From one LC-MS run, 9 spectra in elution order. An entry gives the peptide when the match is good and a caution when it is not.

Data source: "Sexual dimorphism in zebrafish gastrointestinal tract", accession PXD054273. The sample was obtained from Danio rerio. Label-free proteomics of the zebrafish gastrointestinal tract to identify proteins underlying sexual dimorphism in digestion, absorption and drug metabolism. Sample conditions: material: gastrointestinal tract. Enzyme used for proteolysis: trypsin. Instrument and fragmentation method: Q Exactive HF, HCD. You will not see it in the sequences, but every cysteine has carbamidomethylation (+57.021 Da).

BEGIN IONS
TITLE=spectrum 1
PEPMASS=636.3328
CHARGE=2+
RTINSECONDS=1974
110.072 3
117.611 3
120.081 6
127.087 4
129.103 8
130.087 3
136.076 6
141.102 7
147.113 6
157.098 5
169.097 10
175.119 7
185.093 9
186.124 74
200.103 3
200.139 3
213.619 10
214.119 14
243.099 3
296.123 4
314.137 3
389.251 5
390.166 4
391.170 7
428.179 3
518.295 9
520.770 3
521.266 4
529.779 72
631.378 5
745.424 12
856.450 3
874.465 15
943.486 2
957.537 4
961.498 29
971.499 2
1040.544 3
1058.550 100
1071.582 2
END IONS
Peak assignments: 175.119 (y1), 389.251 (y3), 518.295 (y4), 631.378 (y5), 745.424 (y6), 874.465 (y7), 961.498 (y8), 1058.550 (y9), 529.779 (y9++), 214.119 (b2), 856.450 (y7-H2O), 943.486 (y8-H2O), 1040.544 (y9-H2O), 520.770 (y9-H2O++), 521.266 (y9-NH3++), 186.124 (a2), 157.098 (PS-CO internal), 185.093 (PS internal), 296.123 (PSE-H2O internal), 314.137 (PSE internal), 428.179 (PSEN internal)
Call: NVPSENLETIR
P(correct): 0.99
Chemical formula: C53H90N16O20
Protein match: CKLF-like MARVEL transmembrane domain-containing 6 (cmtm6, Q1LYM1)
Neutral mass: 1270.651 Da

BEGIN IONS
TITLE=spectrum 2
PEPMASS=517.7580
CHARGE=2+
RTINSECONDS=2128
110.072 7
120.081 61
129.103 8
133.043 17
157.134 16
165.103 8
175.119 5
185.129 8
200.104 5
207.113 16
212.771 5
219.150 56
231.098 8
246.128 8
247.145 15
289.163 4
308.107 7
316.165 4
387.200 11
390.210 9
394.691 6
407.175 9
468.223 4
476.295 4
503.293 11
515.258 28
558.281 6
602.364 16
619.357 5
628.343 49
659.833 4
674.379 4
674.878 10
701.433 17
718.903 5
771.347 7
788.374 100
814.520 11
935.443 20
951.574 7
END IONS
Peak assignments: 231.098 (y2), 387.200 (y3), 515.258 (y4), 628.343 (y5), 788.374 (y6), 394.691 (y6++), 935.443 (y7), 468.223 (y7++), 247.145 (b2), 407.175 (b3), 771.347 (y6-NH3), 219.150 (a2), 308.107 (FC internal), 558.281 (CLQR internal), 120.081 (F immonium), 133.043 (C(cam) immonium)
Call: VFCLQRPD
P(correct): 0.99
Chemical formula: C45H71N13O13S
Protein match: Angio-associated migratory cell protein (aamp, Q6NW65)
Neutral mass: 1033.501 Da

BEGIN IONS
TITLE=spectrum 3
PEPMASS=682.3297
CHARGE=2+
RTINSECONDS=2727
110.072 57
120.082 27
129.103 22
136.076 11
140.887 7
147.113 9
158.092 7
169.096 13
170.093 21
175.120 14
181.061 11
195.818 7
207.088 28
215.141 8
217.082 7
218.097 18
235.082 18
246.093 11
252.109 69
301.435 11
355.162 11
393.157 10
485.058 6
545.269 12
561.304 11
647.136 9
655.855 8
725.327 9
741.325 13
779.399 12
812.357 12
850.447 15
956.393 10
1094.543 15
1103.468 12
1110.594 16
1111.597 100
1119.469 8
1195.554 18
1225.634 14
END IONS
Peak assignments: 175.120 (y1), 561.304 (y5), 779.399 (y7), 850.447 (y8), 1195.554 (y11), 169.096 (b2), 158.092 (y1-NH3), 120.082 (F immonium)
Call: APTDEAFAGLSER
P(correct): 0.80
Neutral mass: 1362.645 Da

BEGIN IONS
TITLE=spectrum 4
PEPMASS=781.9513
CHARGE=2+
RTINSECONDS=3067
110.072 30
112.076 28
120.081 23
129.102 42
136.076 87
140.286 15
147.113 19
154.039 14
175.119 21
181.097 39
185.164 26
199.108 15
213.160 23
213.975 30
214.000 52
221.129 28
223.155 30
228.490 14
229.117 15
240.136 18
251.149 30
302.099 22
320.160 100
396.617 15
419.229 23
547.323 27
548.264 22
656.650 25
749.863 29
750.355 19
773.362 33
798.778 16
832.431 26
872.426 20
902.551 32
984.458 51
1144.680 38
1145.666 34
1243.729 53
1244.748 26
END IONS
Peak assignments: 147.113 (y1), 547.323 (y5), 902.551 (y8), 1144.680 (y10), 1243.729 (y11), 320.160 (b2), 419.229 (b3), 548.264 (b4), 129.102 (y1-H2O), 120.081 (F immonium), 136.076 (Y immonium)
Call: [Formyl]-YKVEIVQKPFGVK
P(correct): 0.70
Alternative assignments: YK[Formyl]VEIVQKPFGVK, probability 0.15
The peaks do not settle the modification site.
Protein match: Sucrase-isomaltase, intestinal (si, A0AC58HWA7)
Neutral mass: 1561.888 Da

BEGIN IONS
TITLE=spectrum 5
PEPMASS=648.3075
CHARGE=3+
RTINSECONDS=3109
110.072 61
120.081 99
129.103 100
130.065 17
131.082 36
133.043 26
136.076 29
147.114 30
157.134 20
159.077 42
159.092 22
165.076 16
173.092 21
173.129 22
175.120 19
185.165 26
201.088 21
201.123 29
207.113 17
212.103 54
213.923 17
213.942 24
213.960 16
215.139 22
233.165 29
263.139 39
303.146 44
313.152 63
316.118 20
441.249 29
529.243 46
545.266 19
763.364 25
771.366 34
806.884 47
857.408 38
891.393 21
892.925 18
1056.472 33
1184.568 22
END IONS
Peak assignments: 303.146 (y2), 529.243 (y4), 1056.472 (y9), 1184.568 (y10), 771.366 (y13++), 806.884 (y14++), 857.408 (y15++), 892.925 (y16++), 159.077 (b2), 212.103 (b3-H2O), 313.152 (b4-H2O), 131.082 (a2), 173.092 (AT internal), 201.088 (AE internal), 110.072 (H immonium), 120.081 (F immonium)
Call: ASATAEDIKGDLQNPEHF
P(correct): 0.90
Chemical formula: C83H127N23O31
Protein match: NAD(P)H dehydrogenase [quinone] 1 (nqo1, A0A2R8PW65)
Neutral mass: 1941.901 Da

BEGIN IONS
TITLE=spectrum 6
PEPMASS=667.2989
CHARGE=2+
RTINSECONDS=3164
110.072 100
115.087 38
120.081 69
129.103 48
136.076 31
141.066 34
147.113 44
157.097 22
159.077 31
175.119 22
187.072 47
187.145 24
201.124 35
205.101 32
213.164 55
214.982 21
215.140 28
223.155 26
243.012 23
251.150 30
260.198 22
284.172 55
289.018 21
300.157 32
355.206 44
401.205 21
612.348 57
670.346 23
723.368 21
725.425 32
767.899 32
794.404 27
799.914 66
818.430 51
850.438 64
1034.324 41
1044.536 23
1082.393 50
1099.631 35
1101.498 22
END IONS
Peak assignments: 147.113 (y1), 723.368 (y7), 794.404 (y8), 1101.498 (y10), 129.103 (y1-H2O), 205.101 (a2), 120.081 (F immonium), 136.076 (Y immonium)
Call: TMFCAGYLEGGK
P(correct): 0.80
Neutral mass: 1332.583 Da

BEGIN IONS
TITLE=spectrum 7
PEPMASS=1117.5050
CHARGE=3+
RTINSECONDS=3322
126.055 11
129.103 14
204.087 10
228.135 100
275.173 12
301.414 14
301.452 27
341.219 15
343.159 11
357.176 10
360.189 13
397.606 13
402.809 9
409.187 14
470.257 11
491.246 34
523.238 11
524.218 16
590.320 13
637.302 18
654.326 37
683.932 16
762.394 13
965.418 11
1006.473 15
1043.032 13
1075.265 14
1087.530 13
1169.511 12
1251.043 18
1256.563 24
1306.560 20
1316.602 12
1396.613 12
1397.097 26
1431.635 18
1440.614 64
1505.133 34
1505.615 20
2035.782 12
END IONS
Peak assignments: 275.173 (y2), 491.246 (y4), 590.320 (y5), 762.394 (y7), 1006.473 (y9), 1169.511 (y10), 1256.563 (y11), 1251.043 (y22++), 1396.613 (y24++), 228.135 (b2), 341.219 (b3), 470.257 (b4), 129.103 (y1-H2O), 1306.560 (y23-NH3++), 1431.635 (y25-NH3++), 357.176 (NIE internal)
Call: LNIESYQTDQDIEKDNADSYEDTAVSEQK picked at isotope +2
P(correct): 0.65
Alternative assignments: LNIESYQTDQDIEKDN[Deamidated]ADSYEDTAVSEQK picked at isotope +1, probability 0.15; LNIESYQ[Deamidated]TDQDIEKDNADSYEDTAVSEQK picked at isotope +1, probability 0.10
Either deamidation, or the instrument picked a heavier isotope.
Protein match: Lactase/phlorizin hydrolase isoform X1 (lct, A0A8M9QKD0)
Neutral mass: 3349.493 Da (M+2 peak)

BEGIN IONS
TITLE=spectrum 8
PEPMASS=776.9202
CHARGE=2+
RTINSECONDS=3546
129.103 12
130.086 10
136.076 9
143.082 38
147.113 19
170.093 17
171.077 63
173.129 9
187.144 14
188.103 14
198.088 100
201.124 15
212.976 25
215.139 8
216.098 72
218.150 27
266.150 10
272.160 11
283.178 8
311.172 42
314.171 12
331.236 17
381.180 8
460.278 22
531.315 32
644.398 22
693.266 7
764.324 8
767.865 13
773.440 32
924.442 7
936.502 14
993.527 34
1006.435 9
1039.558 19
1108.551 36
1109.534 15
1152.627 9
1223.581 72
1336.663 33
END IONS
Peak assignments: 147.113 (y1), 331.236 (y3), 1039.558 (y10), 1152.627 (y11), 201.124 (b2), 272.160 (b3), 129.103 (y1-H2O), 130.086 (y1-NH3), 173.129 (a2)
Call: SLAELGENSLHAAIK
P(correct): 0.85
Chemical formula: C67H113N19O23
Protein match: UDP-glucuronosyltransferase (ugt5c3, A3KPS8)
Neutral mass: 1551.826 Da

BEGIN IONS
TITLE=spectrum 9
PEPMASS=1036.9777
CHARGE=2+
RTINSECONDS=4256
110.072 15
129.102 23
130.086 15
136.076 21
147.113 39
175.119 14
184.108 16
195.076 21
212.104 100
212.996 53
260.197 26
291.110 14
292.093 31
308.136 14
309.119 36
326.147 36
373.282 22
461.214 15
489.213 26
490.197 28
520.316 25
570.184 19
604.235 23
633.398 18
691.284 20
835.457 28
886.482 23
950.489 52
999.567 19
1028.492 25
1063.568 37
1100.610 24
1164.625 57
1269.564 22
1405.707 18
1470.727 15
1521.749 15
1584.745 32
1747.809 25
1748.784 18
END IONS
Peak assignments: 147.113 (y1), 260.197 (y2), 373.282 (y3), 520.316 (y4), 633.398 (y5), 835.457 (y7), 950.489 (y8), 1063.568 (y9), 1164.625 (y10), 1584.745 (y13), 1747.809 (y14), 212.104 (b2), 326.147 (b3), 489.213 (b4), 604.235 (b5), 129.102 (y1-H2O), 130.086 (y1-NH3), 886.482 (y8-CH4SO), 999.567 (y9-CH4SO), 195.076 (b2-NH3), 308.136 (b3-H2O), 309.119 (b3-NH3), 184.108 (a2), 461.214 (a4), 490.197 (PNYD internal), 136.076 (Y immonium)
Call: NPNYDSW[Dioxidation]TIDSDIM[Oxidation]LIK
P(correct): 0.90
Chemical formula: C90H137N21O33S
Protein match: Serine protease 59, tandem duplicate 2 isoform X1 (prss59.2, A0AC58HF42)
Neutral mass: 2071.941 Da